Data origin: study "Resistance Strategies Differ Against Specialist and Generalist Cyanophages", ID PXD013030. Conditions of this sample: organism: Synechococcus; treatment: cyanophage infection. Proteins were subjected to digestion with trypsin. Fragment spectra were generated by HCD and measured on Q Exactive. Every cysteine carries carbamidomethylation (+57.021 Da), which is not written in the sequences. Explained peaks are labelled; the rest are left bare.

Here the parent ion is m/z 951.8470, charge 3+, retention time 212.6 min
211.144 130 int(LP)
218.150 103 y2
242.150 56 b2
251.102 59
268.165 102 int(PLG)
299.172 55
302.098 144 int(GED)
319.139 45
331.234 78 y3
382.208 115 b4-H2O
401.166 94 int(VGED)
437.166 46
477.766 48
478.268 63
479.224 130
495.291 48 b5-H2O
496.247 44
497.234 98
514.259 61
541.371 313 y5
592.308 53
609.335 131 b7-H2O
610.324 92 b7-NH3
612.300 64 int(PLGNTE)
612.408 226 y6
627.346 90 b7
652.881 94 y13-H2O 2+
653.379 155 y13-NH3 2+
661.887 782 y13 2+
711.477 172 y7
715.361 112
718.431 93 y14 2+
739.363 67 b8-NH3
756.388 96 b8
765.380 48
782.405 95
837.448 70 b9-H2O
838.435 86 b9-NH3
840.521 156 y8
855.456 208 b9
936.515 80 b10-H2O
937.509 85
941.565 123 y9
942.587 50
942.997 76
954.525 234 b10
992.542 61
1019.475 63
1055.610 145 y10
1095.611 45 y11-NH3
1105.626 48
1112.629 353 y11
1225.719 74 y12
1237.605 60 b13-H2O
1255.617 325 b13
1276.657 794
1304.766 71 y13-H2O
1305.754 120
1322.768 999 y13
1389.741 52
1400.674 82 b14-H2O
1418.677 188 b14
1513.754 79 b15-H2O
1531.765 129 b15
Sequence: QLASLGGEVVGEDYLPLGNTEVAPIIAK, near certain, 99%
Mods: none
Formula: C128H209N31O42
Precursor error: +0.7 ppm
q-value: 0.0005